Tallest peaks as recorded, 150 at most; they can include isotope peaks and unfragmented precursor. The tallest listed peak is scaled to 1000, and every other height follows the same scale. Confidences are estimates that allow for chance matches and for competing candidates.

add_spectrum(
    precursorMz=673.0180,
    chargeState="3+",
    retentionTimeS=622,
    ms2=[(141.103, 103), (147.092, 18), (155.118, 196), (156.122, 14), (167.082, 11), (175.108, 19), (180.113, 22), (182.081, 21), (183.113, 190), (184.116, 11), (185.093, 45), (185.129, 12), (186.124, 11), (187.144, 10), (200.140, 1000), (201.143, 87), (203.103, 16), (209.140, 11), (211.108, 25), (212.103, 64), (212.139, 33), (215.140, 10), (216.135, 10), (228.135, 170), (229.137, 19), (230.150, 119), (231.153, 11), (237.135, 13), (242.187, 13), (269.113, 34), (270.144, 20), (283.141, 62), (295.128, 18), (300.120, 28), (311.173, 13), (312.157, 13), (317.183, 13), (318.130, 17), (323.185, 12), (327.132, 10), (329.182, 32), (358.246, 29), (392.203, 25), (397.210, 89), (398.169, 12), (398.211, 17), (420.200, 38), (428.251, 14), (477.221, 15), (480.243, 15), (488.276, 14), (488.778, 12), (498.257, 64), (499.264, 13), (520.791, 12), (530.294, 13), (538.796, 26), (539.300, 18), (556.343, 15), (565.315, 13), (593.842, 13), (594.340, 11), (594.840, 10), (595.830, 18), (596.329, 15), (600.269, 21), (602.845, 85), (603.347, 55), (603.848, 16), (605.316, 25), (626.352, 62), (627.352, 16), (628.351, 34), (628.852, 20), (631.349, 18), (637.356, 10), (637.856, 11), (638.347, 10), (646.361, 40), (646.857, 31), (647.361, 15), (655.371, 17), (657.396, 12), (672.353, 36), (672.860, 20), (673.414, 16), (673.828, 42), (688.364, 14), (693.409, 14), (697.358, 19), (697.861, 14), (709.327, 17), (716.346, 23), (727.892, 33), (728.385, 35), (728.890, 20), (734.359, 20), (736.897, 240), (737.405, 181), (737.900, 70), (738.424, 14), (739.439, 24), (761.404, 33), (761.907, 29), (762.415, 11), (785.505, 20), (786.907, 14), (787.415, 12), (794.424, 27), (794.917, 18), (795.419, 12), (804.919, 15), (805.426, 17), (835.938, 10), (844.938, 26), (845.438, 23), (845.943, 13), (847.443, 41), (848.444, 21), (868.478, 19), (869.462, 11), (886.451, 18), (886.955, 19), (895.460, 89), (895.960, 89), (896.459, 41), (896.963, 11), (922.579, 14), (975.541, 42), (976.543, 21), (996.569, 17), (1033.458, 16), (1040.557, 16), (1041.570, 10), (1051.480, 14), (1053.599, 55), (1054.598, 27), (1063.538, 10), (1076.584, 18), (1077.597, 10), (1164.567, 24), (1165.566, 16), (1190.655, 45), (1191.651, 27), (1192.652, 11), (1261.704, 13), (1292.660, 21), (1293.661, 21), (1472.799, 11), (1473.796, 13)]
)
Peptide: NITTDPNAHGKEIKTKSY
How sure: very high
Elemental formula: C87H141N25O30 | Calculated monoisotopic mass: 2016.0276 Da | Precursor error: +2.3 ppm | Explained intensity: 64% | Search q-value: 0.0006 | Neutral mass: 2016.032 Da
Fragment matches: y1+ +Y = 182.081, y2+ +S = 269.113, y3+ +K = 397.210, y4+ +T = 498.257, y5+ +K = 626.352, y6+ +I = 739.439, y7+ +E = 868.478, y8+ +K = 996.569, y9+ +G = 1053.599, y10+ +H = 1190.655, y10++ = 595.830, y11+ +A = 1261.704, y11++ = 631.349, y12++ +N = 688.364, y13+ +P = 1472.799, y13++ = 736.897, y15++ +TD = 844.938, y16++ +T = 895.460, b2+ +NI = 228.135, b3+ +T = 329.182, y4-H2O+ = 480.243, y13-H2O++ = 727.892, y13-NH3++ = 728.385, y15-H2O++ = 835.938, y16-H2O++ = 886.451, b2-NH3+ = 211.108, b3-H2O+ = 311.173, b3-NH3+ = 312.157, a2+ = 200.140, internal-TT-CO = 175.108, internal-TT-H2O = 185.093, internal-GK = 186.124, internal-IT-CO = 187.144, internal-TT = 203.103, internal-PN = 212.103, internal-KT-H2O = 212.139, internal-IT = 215.140, internal-KS = 216.135, internal-KT = 230.150, internal-IK = 242.187, internal-PNA = 283.141, internal-TTD-H2O = 300.120, internal-TKS = 317.183, internal-TTD = 318.130, internal-HGK = 323.185, internal-DPN = 327.132, internal-KTK = 358.246, internal-DPNA = 398.169, internal-PNAH = 420.200, internal-GKEI = 428.251, internal-PNAHG = 477.221, internal-PNAHGK = 605.316, a2+ isotope = 201.143, b2+ isotope = 229.137, internal-KT isotope = 231.153, y3+ isotope = 398.211, y4+ isotope = 499.264, y10++ isotope = 596.329, y5+ isotope = 627.352, y13-NH3++ isotope = 728.890, y13++ isotope = 737.405, y13++ 2nd isotope = 737.900, y15++ isotope = 845.438, y15++ 2nd isotope = 845.943, y16-H2O++ isotope = 886.955, y16++ isotope = 895.960, y16++ 2nd isotope = 896.459, y16++ 3rd isotope = 896.963, y9+ isotope = 1054.598, y10+ isotope = 1191.651, y10+ 2nd isotope = 1192.652, y13+ isotope = 1473.796

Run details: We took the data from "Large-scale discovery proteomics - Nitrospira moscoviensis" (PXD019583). Sample from Nitrospira moscoviensis. The sample: strain: M-1; genome: NZ_CP011801.1; material: cells; medium: NOB mineral salts medium with nitrite; setting: membrane bioreactor, steady state; extract: membrane protein fraction (DDM solubilised). Digestion protease: chymotrypsin. The instrument used was Q Exactive.